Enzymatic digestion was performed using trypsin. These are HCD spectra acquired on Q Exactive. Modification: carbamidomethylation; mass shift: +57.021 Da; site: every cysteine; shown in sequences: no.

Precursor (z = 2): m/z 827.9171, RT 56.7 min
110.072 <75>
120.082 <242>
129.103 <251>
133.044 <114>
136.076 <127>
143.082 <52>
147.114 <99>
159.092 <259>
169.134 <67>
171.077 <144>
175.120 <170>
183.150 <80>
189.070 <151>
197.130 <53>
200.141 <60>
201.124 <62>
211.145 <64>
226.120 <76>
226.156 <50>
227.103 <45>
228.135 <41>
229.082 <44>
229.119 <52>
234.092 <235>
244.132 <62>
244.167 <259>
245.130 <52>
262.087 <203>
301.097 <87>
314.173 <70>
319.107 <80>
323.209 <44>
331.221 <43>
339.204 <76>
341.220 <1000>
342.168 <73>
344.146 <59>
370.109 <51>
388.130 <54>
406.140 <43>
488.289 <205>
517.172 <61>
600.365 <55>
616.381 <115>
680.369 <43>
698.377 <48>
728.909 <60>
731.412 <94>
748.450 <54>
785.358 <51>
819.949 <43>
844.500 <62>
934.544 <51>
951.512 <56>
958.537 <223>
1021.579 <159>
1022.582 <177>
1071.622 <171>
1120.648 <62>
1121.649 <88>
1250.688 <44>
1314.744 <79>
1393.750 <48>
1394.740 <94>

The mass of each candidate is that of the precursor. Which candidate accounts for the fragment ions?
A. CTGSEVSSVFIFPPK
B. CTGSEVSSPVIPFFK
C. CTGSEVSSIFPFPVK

CTGSEVSSVFIFPPK, listed as A. Count of matched b and y ions: 12 for A, 8 for B and 8 for C.

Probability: 0.99
Fragment annotation: 147.114 [y1]; 244.167 [y2]; 341.220 [y3]; 488.289 [y4]; 748.450 [y6]; 934.544 [y8]; 1021.579 [y9]; 1120.648 [y10]; 1393.750 [y13]; 262.087 [b2]; 319.107 [b3]; 406.140 [b4]; 129.103 [y1-H2O]; 226.156 [y2-H2O]; 323.209 [y3-H2O]; 731.412 [y6-NH3]; 301.097 [b3-H2O]; 388.130 [b4-H2O]; 517.172 [b5-H2O]; 133.044 [a1]; 234.092 [a2]; 201.124 [internal EV-CO]; 229.119 [internal EV]; 245.130 [internal FP]; 120.082 [immonium F]; 1022.582 [y9 13C]